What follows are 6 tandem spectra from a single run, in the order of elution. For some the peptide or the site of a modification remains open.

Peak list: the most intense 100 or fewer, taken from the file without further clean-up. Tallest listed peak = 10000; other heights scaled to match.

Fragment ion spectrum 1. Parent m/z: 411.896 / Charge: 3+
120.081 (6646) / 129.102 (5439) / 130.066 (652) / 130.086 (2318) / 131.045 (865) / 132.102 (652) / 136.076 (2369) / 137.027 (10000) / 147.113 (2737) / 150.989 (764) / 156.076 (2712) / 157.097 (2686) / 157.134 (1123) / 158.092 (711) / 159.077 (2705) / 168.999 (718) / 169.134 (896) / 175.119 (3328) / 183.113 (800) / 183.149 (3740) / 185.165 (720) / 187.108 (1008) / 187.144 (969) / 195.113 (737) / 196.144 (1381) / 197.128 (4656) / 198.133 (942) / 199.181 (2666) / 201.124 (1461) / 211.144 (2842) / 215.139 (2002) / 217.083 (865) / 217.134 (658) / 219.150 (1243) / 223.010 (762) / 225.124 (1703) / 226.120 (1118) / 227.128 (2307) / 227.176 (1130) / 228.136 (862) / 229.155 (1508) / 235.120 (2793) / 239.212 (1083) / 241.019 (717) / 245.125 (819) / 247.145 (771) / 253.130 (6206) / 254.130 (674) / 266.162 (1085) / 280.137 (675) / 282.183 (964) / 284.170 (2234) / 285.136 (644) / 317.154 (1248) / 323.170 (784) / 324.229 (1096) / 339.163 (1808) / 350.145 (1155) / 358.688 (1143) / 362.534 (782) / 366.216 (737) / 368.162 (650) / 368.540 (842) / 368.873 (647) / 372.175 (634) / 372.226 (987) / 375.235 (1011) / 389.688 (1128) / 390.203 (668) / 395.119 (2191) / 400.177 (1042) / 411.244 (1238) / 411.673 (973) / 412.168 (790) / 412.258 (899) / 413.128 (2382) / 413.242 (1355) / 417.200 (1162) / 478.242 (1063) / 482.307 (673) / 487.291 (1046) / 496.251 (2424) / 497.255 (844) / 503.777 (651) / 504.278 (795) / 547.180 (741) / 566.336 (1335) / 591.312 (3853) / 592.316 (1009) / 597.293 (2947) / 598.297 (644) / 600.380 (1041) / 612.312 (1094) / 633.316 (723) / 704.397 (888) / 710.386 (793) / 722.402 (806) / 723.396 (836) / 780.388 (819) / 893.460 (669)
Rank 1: (+43.01)-HVHLISELSR
Probability correct: 0.30
Close rivals: anything else, 0.70
Peaks accounted for: 158.092 = y1-NH3; 175.119 = y1; 245.125 = y2-NH3; 375.235 = y3; 417.200 = b3; 504.278 = y4; 591.312 = y5; 592.316 = y5 13C; 704.397 = y6

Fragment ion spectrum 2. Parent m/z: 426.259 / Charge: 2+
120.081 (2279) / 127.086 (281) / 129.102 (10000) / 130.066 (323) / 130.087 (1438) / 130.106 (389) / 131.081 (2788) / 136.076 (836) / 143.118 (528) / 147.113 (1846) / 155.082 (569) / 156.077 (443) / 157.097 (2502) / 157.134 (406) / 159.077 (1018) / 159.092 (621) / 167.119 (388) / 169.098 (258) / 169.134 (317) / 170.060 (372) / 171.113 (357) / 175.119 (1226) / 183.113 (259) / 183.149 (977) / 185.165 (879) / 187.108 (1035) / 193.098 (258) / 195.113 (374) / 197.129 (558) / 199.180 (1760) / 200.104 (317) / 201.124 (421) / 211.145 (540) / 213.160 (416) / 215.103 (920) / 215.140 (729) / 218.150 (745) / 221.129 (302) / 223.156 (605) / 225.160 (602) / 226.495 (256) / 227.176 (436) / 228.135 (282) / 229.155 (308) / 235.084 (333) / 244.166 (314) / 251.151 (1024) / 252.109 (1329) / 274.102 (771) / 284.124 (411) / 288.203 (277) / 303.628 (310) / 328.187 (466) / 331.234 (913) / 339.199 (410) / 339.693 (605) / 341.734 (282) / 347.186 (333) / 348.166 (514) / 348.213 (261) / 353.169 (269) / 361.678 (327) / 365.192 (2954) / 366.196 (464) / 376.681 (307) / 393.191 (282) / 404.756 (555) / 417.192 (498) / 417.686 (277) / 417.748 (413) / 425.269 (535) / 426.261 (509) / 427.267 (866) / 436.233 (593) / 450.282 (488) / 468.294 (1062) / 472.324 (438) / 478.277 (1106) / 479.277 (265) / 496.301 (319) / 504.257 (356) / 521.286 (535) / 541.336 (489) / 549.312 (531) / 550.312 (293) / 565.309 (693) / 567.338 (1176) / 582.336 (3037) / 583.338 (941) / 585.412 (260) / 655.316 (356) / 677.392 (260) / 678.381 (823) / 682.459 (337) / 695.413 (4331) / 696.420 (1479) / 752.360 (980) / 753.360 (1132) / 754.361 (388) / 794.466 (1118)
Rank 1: (+43.01)-IINHLAK
Probability correct: 0.90
Peaks accounted for: 129.102 = a1; 130.087 = y1-NH3; 130.106 = a1 13C; 147.113 = y1; 157.097 = b1; 201.124 = y2-NH3; 218.150 = y2; 331.234 = y3; 348.213 = y6 2+; 365.192 = int INH; 366.196 = int INH 13C; 417.748 = precursor-NH3 2+; 426.261 = precursor 2+; 436.233 = int NHLA; 450.282 = y4-H2O; 468.294 = y4; 478.277 = int INHL; 479.277 = int INHL 13C; 504.257 = b4-NH3; 521.286 = b4; 565.309 = y5-NH3; 582.336 = y5; 583.338 = y5 13C

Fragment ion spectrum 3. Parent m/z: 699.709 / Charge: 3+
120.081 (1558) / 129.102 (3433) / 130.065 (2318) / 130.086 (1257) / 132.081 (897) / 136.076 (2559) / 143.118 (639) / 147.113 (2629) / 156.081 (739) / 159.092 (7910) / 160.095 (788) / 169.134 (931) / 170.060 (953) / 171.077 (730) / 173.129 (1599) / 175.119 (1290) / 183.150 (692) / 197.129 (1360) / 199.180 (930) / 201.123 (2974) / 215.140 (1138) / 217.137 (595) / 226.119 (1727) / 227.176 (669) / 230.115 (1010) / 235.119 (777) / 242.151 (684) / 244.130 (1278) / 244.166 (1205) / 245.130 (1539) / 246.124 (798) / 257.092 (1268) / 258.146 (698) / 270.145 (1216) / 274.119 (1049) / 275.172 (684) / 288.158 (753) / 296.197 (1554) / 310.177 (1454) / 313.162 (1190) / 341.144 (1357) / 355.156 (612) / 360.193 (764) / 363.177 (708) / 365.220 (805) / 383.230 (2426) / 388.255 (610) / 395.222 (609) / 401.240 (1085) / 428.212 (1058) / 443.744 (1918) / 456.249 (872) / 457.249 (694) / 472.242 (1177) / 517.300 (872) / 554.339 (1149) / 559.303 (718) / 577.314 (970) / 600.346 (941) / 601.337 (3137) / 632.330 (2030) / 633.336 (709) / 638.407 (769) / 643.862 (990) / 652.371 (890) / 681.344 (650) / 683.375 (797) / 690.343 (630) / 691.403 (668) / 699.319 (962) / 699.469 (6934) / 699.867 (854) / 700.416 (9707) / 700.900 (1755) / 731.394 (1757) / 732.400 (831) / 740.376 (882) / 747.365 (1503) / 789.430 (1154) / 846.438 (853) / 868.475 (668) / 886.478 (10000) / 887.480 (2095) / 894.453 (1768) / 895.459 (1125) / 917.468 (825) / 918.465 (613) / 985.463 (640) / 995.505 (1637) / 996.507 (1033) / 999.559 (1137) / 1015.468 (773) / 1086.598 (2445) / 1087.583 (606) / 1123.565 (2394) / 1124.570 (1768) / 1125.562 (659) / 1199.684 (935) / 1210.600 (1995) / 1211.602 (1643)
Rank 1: RPAIVTIGNAGEAVDTVEQR via the M+1 peak
Probability correct: 0.80
Close rivals: anything else, 0.20
Peaks accounted for: 175.119 = y1; 517.300 = b11-NH3 2+; 632.330 = y5; 633.336 = y5 13C; 638.407 = b6; 747.365 = y6; 846.438 = y7; 886.478 = y17 2+; 917.468 = y8; 918.465 = y8 13C

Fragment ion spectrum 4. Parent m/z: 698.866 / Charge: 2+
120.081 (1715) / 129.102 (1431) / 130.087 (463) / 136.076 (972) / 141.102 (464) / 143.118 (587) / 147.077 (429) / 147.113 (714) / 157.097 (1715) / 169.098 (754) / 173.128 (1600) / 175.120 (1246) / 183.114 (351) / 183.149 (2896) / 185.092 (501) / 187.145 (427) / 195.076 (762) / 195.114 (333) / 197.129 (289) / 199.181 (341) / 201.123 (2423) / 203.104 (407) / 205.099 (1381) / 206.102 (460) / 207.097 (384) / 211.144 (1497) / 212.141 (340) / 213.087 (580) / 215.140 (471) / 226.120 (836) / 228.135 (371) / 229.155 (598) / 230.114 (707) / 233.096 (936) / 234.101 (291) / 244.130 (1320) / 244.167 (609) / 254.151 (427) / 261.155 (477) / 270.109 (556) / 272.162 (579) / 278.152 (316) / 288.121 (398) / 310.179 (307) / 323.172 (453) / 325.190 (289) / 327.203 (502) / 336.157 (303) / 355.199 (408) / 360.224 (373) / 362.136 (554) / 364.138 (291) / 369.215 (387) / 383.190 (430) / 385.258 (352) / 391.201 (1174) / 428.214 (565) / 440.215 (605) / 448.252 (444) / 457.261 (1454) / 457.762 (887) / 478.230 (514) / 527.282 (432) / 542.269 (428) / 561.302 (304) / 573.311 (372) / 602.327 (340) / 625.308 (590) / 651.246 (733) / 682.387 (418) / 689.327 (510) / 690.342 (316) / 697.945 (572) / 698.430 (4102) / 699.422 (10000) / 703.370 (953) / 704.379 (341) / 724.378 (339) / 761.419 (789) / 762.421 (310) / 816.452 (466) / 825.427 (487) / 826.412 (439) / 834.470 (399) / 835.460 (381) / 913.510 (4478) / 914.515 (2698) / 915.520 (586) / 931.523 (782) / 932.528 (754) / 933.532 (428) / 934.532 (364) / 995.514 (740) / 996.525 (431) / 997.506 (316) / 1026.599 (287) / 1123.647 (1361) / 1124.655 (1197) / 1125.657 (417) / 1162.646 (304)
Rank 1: ETGLGLTVFSPM(+15.99)K via the M+1 peak
Probability correct: 0.95
Peaks accounted for: 120.081 = imm F; 129.102 = y1-H2O; 130.087 = y1-NH3; 147.113 = y1; 203.104 = a2; 213.087 = b2-H2O; 270.109 = b3-H2O; 288.121 = b3; 327.203 = y3-CH4SO; 383.190 = b4-H2O; 391.201 = y3; 440.215 = b5-H2O; 478.230 = y4; 561.302 = y5-CH4SO; 625.308 = y5; 724.378 = y6; 761.419 = y7-CH4SO; 762.421 = y7-CH4SO 13C; 825.427 = y7; 931.523 = y9-CH4SO; 932.528 = y9-CH4SO 13C; 933.532 = y9-CH4SO 13C2; 934.532 = y9-CH4SO 13C3; 995.514 = y9; 996.525 = y9 13C

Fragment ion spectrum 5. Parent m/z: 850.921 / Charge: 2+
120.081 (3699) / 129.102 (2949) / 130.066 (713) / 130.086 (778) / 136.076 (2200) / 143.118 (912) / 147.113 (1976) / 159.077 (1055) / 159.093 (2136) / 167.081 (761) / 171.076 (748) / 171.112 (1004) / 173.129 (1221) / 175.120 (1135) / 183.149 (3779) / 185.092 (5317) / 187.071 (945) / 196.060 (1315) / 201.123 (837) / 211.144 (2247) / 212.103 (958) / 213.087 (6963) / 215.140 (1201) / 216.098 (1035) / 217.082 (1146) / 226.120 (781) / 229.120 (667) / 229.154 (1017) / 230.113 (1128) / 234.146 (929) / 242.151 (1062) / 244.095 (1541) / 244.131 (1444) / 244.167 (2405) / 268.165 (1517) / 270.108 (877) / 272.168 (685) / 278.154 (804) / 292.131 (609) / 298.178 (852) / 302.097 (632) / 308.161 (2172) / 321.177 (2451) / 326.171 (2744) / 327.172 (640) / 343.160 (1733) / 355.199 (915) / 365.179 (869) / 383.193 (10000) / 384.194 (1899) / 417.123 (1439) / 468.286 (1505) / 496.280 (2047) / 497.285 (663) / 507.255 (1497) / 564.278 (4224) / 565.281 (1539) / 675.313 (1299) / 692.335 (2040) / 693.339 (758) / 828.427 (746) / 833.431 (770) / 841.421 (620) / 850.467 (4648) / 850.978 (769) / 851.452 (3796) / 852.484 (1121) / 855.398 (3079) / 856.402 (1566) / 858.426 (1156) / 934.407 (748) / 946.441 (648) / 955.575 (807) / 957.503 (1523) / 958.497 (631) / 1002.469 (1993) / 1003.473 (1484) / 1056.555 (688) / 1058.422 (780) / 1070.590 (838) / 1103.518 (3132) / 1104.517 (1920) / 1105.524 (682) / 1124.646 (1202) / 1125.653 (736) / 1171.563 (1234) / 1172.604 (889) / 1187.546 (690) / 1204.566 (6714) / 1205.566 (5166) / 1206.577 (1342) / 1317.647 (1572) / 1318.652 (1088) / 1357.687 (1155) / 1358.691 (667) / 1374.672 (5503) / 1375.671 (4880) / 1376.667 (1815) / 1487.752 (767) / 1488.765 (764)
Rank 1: DPIGITTFYQGWSSK via the M+1 peak
Probability correct: 0.99
Peaks accounted for: 120.081 = imm F; 129.102 = y1-H2O; 130.086 = y1-NH3; 136.076 = imm Y; 143.118 = int IG-CO; 147.113 = y1; 159.093 = imm W; 171.112 = int IG; 183.149 = int PI-CO; 185.092 = a2; 211.144 = int PI; 213.087 = b2; 215.140 = int IT; 234.146 = y2; 268.165 = int PIG; 292.131 = int YQ; 298.178 = a3; 308.161 = b3-H2O; 321.177 = y3; 326.171 = b3; 327.172 = b3 13C; 355.199 = a4; 365.179 = b4-H2O; 383.193 = b4; 384.194 = b4 13C; 496.280 = b5; 497.285 = b5 13C; 507.255 = y4; 564.278 = y5; 565.281 = y5 13C; 675.313 = y6-NH3; 692.335 = y6; 693.339 = y6 13C; 841.421 = precursor-H2O 2+; 855.398 = y7; 856.402 = y7 13C; 1002.469 = y8; 1003.473 = y8 13C; 1103.518 = y9; 1104.517 = y9 13C; 1105.524 = y9 13C2; 1187.546 = y10-NH3; 1204.566 = y10; 1205.566 = y10 13C; 1206.577 = y10 13C2; 1317.647 = y11; 1318.652 = y11 13C; 1374.672 = y12; 1375.671 = y12 13C; 1376.667 = y12 13C2; 1487.752 = y13; 1488.765 = y13 13C

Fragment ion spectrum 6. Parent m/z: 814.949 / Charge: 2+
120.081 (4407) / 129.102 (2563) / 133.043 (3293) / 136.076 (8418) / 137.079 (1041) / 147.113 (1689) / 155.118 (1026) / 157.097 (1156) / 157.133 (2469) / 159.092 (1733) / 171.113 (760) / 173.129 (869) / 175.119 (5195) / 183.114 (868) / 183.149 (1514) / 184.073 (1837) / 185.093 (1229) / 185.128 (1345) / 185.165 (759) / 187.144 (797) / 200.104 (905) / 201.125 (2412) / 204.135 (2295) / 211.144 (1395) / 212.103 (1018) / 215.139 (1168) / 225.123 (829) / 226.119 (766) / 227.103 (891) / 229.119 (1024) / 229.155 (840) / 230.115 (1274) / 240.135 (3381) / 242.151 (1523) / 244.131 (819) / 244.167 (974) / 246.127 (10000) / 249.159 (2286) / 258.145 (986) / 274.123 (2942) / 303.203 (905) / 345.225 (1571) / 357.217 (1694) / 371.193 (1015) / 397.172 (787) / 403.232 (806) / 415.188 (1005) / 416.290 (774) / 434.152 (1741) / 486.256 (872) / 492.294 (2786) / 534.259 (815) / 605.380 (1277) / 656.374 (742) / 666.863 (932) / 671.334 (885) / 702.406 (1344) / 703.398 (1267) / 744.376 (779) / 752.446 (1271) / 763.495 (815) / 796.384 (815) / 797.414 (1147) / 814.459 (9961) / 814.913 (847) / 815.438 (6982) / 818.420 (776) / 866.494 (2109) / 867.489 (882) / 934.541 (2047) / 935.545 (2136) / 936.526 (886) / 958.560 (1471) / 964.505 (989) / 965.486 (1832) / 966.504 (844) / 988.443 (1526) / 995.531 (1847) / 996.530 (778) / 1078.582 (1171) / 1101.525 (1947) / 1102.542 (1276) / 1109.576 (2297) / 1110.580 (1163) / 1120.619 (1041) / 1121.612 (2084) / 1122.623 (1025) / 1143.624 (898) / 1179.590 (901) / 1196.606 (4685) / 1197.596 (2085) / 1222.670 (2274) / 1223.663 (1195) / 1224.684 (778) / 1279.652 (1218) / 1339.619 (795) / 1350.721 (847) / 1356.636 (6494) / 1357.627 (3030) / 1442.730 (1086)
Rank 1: (+43.01)-TIVENAGLEGSVIVGK
Probability correct: 0.40
Close rivals: anything else, 0.60
Peaks accounted for: 129.102 = y1-H2O; 147.113 = y1; 204.135 = y2; 240.135 = b2-H2O; 258.145 = b2; 303.203 = y3; 357.217 = b3; 416.290 = y4; 486.256 = b4; 671.334 = b6; 958.560 = y10

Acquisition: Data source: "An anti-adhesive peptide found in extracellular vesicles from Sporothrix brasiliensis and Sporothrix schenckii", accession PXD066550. Organism: Sporothrix sp. Protease: trypsin. Recorded with HCD fragmentation (instrument: Orbitrap Exploris 480).